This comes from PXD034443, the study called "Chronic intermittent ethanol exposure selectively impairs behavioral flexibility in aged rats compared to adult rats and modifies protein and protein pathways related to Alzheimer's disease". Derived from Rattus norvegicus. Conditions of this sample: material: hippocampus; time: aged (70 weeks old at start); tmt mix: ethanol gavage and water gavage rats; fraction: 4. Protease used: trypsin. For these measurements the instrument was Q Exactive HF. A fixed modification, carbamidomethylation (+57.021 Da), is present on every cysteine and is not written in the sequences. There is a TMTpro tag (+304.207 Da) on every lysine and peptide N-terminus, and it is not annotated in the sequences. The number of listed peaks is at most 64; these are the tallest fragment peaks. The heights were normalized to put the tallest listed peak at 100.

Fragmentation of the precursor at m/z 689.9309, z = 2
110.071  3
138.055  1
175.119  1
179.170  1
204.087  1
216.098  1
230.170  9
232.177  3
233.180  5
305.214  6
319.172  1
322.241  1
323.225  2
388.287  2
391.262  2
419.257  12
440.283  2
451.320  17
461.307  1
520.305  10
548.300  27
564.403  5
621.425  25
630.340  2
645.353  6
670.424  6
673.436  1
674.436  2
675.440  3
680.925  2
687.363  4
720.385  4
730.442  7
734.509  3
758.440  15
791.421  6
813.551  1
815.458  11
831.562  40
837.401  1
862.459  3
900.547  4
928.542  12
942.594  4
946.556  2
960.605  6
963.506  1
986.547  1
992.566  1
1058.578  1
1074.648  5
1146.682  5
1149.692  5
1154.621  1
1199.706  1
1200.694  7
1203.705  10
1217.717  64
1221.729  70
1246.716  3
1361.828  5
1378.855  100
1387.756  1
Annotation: tag ion at 305.21; a_1 at 391.26; b_1 at 419.26; y_1 at 451.32; a_2 at 520.31; b_2 at 548.30; y_2 at 564.40; y_3 at 621.43; b_3 at 645.35; prec-H2O++ at 680.93; a_4 at 730.44; y_4 at 734.51; b_4 at 758.44; b_5 at 815.46; y_5 at 831.56; a_6 at 900.55; b_6 at 928.54; y_6-H2O at 942.59; y_6 at 960.61; prec at 1378.86
Peptide: NEPIGLK - very high
Molecular formula: C50[13C]14H109N11[15N]4O17
Error: -0.3 ppm
Share of listed intensity explained: 56%
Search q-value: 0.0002
Source protein: Katanin p80 WD40 repeat-containing subunit B1 (Katnb1, A0A0G2JX20)
Protein's organism: Rattus norvegicus
Order not shown by the fragments: none